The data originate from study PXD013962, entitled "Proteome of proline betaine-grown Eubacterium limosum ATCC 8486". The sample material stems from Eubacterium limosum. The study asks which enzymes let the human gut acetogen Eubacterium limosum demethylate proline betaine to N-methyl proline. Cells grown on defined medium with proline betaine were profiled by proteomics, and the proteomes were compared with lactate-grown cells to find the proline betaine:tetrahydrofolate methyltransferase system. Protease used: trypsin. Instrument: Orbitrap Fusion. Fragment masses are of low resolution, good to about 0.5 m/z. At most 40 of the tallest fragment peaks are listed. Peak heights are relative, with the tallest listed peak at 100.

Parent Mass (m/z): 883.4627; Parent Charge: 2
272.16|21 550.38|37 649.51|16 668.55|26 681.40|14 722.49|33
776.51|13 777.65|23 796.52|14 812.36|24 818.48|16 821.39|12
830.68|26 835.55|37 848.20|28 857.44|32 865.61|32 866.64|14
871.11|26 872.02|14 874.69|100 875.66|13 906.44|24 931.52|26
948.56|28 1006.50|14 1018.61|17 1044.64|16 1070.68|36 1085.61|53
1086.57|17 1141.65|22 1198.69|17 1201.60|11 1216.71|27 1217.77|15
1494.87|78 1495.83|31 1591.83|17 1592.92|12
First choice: LTTDHLHIIGDIFDR, 0.99
PTMs: none
Formula: C79H124N22O24
Calculated mass: 1764.9159 Da
Precursor mass error: -2.9 ppm
Share of listed intensity explained: 52%
Bonds covered: 9 of 14
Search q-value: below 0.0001
Species: Eubacterium limosum
Interpreted peaks: precursor-H2O^2 at 874.69, y9 at 1085.61, y4 at 550.38, y7 at 835.55, y6 at 722.49, y8 at 948.56, b11 at 1216.71, b8 at 931.52, y11^2 at 668.55, y2-H2O at 272.16, y10 at 1198.69, b14 at 1591.83, y9 iso1 at 1086.57, b7 at 818.48, b9 at 1044.64, b11 iso1 at 1217.77, b6 at 681.40, b14^2 at 796.52, y13^2 at 776.51, b14 iso1 at 1592.92